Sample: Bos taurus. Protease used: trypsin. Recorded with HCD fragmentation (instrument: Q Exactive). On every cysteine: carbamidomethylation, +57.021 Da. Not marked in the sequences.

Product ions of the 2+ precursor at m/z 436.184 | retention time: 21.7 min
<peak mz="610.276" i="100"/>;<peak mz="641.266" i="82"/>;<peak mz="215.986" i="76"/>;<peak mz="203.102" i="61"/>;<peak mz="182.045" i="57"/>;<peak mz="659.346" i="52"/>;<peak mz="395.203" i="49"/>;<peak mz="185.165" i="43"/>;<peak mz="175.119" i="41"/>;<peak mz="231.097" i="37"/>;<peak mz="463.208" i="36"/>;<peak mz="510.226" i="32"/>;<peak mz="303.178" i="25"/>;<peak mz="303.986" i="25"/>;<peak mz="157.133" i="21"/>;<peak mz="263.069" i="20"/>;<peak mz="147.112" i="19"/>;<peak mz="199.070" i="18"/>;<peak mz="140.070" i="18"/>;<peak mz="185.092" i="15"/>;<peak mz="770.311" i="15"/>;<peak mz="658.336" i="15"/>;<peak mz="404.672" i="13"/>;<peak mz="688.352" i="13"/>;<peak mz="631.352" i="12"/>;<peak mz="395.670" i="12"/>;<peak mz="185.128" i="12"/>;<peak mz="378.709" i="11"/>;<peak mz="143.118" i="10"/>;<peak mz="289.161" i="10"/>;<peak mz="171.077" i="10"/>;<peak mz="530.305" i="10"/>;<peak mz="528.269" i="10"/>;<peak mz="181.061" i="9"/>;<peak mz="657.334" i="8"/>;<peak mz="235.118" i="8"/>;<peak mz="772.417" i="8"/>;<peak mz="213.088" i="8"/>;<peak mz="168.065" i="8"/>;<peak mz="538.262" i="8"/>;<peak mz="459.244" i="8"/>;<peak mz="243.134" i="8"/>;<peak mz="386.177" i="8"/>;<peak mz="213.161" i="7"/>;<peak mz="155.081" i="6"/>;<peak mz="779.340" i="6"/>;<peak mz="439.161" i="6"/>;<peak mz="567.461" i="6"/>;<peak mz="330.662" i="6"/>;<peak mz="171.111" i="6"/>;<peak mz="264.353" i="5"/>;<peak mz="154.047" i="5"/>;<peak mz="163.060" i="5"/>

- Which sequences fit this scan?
  TEMDGYR [near certain, 98%]

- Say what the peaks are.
  m/z 641.266: y5+
m/z 203.102: a2+
m/z 395.203: y3+
m/z 175.119: y1+
m/z 231.097: b2+
m/z 510.226: y4+
m/z 770.311: y6+
m/z 213.088: b2-H2O+

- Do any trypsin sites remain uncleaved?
  No.

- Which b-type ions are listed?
  b2.

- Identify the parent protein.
  UDP-glucose ceramide glucosyltransferase-like 1 (UGGT2, A0AAA9RVW3), residues 1366 to 1372.

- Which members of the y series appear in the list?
  y1, y3, y4, y5 and y6.